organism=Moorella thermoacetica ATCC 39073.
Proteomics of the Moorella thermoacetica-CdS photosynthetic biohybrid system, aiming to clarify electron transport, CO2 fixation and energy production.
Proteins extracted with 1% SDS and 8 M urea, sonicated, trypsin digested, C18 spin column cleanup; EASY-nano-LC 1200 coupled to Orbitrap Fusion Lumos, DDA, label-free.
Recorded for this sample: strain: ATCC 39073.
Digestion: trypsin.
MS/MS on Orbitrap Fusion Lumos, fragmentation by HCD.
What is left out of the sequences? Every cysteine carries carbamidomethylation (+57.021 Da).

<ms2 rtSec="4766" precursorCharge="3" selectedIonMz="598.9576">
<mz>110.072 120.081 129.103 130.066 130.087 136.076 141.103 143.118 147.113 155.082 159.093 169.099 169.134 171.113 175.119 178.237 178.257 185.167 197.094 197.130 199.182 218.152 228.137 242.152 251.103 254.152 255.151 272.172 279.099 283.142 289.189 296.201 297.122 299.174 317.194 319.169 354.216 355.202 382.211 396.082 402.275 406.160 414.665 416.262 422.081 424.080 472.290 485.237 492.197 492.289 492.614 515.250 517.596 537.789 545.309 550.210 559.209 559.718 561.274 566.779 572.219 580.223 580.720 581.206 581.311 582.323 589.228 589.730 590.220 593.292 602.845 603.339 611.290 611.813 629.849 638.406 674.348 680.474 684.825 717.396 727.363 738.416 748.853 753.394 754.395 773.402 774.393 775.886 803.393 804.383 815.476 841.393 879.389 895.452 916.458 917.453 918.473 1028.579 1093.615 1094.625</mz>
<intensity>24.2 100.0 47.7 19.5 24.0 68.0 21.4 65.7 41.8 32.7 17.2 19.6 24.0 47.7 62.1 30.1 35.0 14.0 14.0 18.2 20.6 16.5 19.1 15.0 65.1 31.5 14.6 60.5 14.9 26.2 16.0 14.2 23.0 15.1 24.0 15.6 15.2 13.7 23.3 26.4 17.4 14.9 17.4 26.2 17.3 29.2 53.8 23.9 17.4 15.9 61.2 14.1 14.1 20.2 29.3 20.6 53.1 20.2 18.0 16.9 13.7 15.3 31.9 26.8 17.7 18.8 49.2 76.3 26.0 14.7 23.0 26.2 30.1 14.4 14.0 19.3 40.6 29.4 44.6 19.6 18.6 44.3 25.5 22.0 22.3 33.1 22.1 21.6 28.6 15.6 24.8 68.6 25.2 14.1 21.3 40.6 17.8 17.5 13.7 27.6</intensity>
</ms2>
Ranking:
  LGQQFPEGLEEEVAAR with a sodium ion in place of a proton (+21.982 Da); the site is not settled | 0.90
Peak identities: 120.081 = immonium F, 143.118 = a2, 171.113 = b2, 175.119 = y1, 242.152 = internal VAA, 299.174 = b3, 317.194 = y3, 416.262 = y4, 545.309 = y5, 611.290 = y11^2+, 674.348 = y6, 684.825 = y12^2+, 748.853 = y13^2+, 803.393 = y7, 841.393 = y15^2+